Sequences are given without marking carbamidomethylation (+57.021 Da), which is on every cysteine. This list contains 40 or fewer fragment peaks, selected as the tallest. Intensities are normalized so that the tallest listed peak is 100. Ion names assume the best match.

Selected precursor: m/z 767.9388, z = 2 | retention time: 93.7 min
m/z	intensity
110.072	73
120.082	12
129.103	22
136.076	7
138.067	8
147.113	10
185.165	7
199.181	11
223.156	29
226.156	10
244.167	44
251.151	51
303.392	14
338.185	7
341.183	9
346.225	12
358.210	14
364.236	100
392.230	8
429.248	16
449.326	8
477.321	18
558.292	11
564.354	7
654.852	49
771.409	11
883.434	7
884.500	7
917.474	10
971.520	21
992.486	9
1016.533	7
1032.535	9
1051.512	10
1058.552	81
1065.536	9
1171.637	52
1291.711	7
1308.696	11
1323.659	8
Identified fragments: y1 +K 147.113 | y2 +P 244.167 | y3 +N 358.210 | y4 +A 429.248 | y5 +E 558.292 | y7 +NV 771.409 | y9 +SL 971.520 | y10 +S 1058.552 | y11 +L 1171.637 | y12 +H 1308.696 | y12 2+ 654.852 | b3 +LIH 364.236 | b4 +L 477.321 | b5 +S 564.354 | b12 1291.711 | y1-H2O 129.103 | y2-H2O 226.156 | y3-NH3 341.183 | b3-H2O 346.225 | a2 199.181 | a4 449.326 | int IH-CO 223.156 | int IH 251.151 | int HLS 338.185 | immonium H 110.072
Proposed peptides:
1) LIHLSSLNVEANPK - almost certain
Calculated monoisotopic mass: 1533.8515 Da
Mass error: +7.5 ppm
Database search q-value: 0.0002
Observed mass: 1533.863 Da

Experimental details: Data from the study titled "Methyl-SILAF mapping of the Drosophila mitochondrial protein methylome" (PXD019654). The sample material stems from Drosophila melanogaster. Digestion of the proteins employed trypsin. Fragment ions were generated by HCD.